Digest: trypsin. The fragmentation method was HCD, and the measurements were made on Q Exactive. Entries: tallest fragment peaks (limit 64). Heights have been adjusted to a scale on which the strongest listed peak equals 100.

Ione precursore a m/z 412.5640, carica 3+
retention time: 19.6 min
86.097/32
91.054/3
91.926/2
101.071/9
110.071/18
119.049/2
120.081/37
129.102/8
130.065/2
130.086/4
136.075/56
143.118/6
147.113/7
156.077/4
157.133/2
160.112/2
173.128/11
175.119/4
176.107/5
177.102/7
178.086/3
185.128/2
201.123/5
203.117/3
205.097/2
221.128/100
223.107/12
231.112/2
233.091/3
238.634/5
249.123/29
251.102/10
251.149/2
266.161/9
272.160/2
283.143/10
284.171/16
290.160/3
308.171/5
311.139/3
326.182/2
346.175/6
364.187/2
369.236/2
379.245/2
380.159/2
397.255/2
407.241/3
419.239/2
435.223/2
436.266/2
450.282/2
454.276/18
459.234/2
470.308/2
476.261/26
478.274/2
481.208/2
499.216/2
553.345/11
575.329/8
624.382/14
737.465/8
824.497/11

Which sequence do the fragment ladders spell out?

For precursor m/z 412.5640 and charge 3+: neutral mass 1234.670 Da.

The y ladder begins at 19.018 (water plus a proton) and is read from the C-terminus:
y1 147.113: +128.095 = K
y2 284.171: +137.058 = H
y3 397.255: +113.084 = L/I
y4 454.276: +57.021 = G
y5 553.345: +99.069 = V
y6 624.382: +71.037 = A
y7 737.465: +113.083 = L/I
y8 824.497: +87.032 = S
End of the y ladder to MH+: 411.18 = an unresolved gap

b ladder, read from the N-terminal end, beginning with a proton (1.007):
b2 249.123: +248.116 = tentatively F + T, order unknown
b4 499.216: +250.093 = tentatively S + Y, order unknown

b 249.123 plus y 824.497 differs from the neutral mass plus two protons by 163.06 = Y

These singly charged ions give only part of the sequence: (248.116 Da)YSLAVGLHK. L is written for L/I.

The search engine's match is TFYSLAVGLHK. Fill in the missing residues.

248.116 Da is TF, whose residues add up to 248.116.
The peptide's calculated mass is 1234.671 Da.

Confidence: 99%
Explained peaks: a2 221.13 | immonium Y 136.08 | immonium F 120.08 | immonium L/I 86.10 | b2 249.12 | immonium H 110.07 | y4 454.28 | y2 284.17 | y6 624.38 | int YS-CO 223.11 | y5 553.35 | y8 824.50 | int SL-CO 173.13 | int YS 251.10 | int FY-CO 283.14 | y2-H2O 266.16 | y7 737.47 | y1-H2O 129.10 | y1 147.11 | int YSL-H2O 346.18 | int GLH 308.17 | int SL 201.12 | y1-NH3 130.09 | int FY 311.14 | int VGLH 407.24 | int YS-H2O 233.09 | y3 397.26 | y3-H2O 379.25 | int LA 185.13 | int LH 251.15 | int SLA 272.16 | b4 499.22 | int YSL 364.19 | int LA-CO 157.13 | b4-H2O 481.21 | y4-H2O 436.27 | y7++ 369.24 | int YSLA 435.22 | b2-H2O 231.11